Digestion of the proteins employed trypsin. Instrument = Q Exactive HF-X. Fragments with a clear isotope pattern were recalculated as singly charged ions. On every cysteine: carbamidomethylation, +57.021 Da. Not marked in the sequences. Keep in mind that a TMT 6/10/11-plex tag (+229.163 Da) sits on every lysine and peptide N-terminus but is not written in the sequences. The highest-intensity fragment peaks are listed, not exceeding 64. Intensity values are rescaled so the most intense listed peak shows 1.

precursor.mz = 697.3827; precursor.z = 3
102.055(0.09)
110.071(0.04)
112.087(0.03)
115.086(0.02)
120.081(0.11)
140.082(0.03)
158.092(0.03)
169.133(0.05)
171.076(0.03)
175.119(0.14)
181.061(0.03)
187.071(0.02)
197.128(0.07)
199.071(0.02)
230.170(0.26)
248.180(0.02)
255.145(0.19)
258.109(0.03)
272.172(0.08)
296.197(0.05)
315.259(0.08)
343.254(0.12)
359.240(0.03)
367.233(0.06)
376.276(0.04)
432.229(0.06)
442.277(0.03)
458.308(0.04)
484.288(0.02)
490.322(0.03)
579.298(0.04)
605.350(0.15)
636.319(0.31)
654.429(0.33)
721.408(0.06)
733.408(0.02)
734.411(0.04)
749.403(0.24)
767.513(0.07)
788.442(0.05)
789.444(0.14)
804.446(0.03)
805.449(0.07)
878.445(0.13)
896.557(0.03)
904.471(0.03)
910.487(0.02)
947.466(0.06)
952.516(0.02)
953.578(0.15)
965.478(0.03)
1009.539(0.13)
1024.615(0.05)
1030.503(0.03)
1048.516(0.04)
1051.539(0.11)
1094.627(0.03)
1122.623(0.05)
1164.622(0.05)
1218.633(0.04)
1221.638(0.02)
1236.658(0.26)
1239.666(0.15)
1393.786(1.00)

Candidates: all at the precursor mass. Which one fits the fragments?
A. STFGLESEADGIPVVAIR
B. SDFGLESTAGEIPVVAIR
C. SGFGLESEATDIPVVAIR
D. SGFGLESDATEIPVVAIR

It's B: SDFGLESTAGEIPVVAIR.

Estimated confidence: high
Interpreted peaks: 175.119 = y1, 359.240 = y3, 458.308 = y4, 654.429 = y6, 767.513 = y7, 896.557 = y8, 953.578 = y9, 1024.615 = y10, 432.229 = b2, 579.298 = b3, 636.319 = b4, 749.403 = b5, 878.445 = b6, 965.478 = b7, 158.092 = y1-17, 947.466 = b7-18, 1048.516 = b8-18, 721.408 = a5, 258.109 = internal AGE, 296.197 = internal PVV, 367.233 = internal PVVA, 102.055 = imm. E, 112.087 = imm. R-17, 120.081 = imm. F, 230.170 = intact tag